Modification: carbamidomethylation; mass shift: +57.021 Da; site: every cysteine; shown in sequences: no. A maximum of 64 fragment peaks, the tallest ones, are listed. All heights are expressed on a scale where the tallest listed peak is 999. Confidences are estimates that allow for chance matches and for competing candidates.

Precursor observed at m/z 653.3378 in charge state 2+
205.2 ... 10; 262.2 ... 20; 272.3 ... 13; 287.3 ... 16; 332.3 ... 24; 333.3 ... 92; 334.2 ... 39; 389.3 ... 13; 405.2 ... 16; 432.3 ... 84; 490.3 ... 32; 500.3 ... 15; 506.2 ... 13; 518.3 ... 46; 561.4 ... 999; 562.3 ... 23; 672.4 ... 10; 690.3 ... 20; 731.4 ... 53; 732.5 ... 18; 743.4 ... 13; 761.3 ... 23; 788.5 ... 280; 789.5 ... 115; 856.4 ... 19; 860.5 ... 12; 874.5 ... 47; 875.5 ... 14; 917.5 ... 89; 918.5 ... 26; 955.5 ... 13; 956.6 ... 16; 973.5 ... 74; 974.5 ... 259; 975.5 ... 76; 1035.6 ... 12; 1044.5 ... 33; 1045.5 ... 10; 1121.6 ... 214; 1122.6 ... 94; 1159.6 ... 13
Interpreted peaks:
262.2: y2
332.3: b3
333.3: y3
389.3: b4
432.3: y4
490.3: a5
500.3: b5-H2O
518.3: b5
561.4: y11++
672.4: b7-H2O
690.3: b7
731.4: y7
732.5: y7 M+1
743.4: b8-H2O
761.3: b8
788.5: y8
789.5: y8 M+1
874.5: b9
875.5: b9 M+1
917.5: y9
918.5: y9 M+1
973.5: b10
974.5: y10
975.5: y10 M+1
1044.5: b11
1045.5: b11 M+1
1121.6: y11
1122.6: y11 M+1
1159.6: b12
Matches:
1. AIFGEGDALVADK: firm, 99%
Modified residues: none; Error: -0.1 ppm; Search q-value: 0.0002; Source protein: Triosephosphate isomerase (tpiA, Q6MP18); Taxon: Bdellovibrio bacteriovorus; Stretches of unproven order: A1-I2

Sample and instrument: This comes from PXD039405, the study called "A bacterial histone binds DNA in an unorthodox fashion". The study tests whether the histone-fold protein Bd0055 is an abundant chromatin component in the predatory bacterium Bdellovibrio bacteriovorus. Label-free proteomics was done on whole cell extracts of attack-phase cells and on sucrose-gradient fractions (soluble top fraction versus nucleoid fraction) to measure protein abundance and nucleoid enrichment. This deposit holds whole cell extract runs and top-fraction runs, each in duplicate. Conditions of this sample: organism: Bdellovibrio bacteriovorus; material: cells; extract: sucrose gradient top fraction (soluble cytosolic proteins); method: LTQ Orbitrap Velos, CID, 120 min stepped gradient. The proteins were cleaved with trypsin. Fragmentation by CID. Fragment tolerance: 0.5 m/z.